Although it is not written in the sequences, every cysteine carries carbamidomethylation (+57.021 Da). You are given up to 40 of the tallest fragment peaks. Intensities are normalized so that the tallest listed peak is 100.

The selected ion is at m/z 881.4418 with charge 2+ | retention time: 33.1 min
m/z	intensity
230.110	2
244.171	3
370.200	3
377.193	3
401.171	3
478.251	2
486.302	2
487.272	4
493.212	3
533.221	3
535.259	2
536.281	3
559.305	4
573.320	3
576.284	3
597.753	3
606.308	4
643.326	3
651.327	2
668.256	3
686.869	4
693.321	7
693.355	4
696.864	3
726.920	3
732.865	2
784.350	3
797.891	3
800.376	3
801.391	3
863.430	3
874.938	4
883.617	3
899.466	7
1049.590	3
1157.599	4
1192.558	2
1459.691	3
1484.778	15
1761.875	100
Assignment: NYVTQSAVVHGLEGCK (very likely)
PTMs: only the fixed ones; Elemental formula: C75H120N22O25S; Mass error: +9.9 ppm; Bond coverage: 7 of 15
Fragment matches: 493.212: y4, 606.308: y5, 693.321: b6, 693.355: y13(2+), 800.376: y7, 863.430: b8, 1484.778: y14, 1761.875: parent

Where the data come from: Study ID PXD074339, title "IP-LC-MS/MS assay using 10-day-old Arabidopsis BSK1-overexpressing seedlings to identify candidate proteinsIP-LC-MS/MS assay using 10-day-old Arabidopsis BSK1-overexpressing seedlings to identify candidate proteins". The biological material was derived from Arabidopsis thaliana. Conditions of this sample: material: seedlings; time: 10 days; extract: anti-GFP immunoprecipitation. Proteins were cut into peptides with trypsin. How were the spectra acquired? On timsTOF Pro, using CID.